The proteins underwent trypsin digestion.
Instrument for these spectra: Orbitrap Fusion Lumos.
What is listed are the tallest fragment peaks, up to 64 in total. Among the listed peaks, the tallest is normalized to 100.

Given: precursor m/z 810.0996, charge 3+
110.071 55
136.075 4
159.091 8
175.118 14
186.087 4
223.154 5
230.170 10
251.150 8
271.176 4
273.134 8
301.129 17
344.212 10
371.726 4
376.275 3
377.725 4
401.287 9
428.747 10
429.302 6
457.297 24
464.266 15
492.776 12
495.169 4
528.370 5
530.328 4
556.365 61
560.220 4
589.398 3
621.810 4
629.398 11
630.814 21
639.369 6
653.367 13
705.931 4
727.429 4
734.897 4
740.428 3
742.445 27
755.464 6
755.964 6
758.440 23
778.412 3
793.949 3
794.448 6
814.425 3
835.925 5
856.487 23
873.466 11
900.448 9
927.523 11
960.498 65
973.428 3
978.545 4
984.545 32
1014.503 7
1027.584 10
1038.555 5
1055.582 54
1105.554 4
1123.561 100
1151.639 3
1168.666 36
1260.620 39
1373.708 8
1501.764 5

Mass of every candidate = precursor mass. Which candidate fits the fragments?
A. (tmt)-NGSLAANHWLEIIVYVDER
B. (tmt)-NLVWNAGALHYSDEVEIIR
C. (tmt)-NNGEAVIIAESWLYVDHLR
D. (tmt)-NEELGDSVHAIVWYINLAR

B
The number of matched b and y ions is 2 for A, 27 for B, 6 for C and 2 for D.

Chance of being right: 99%
Labelled peaks:
m/z 110.071: imm(H)
m/z 136.075: imm(Y)
m/z 159.091: imm(W)
m/z 175.118: y1
m/z 186.087: internal NA
m/z 223.154: internal LH-CO
m/z 230.170: cleaved tag
m/z 251.150: internal LH
m/z 271.176: y2-NH3
m/z 273.134: internal WN-CO
m/z 301.129: internal WN
m/z 344.212: b1
m/z 401.287: y3
m/z 429.302: a2
m/z 457.297: b2
m/z 495.169: internal YSDE
m/z 528.370: a3
m/z 530.328: y4
m/z 556.365: b3
m/z 621.810: y10-H2O++
m/z 629.398: y5
m/z 630.814: y10++
m/z 653.367: b10++
m/z 734.897: b11++
m/z 740.428: y6-H2O
m/z 742.445: b4
m/z 758.440: y6
m/z 778.412: b12++
m/z 835.925: b13++
m/z 856.487: b5
m/z 873.466: y7
m/z 900.448: b14++
m/z 927.523: b6
m/z 960.498: y8
m/z 984.545: b7
m/z 1014.503: b16++
m/z 1027.584: a8
m/z 1038.555: b8-NH3
m/z 1055.582: b8
m/z 1105.554: y9-H2O
m/z 1123.561: y9
m/z 1151.639: b9-NH3
m/z 1168.666: b9
m/z 1260.620: y10
m/z 1373.708: y11
m/z 1501.764: y13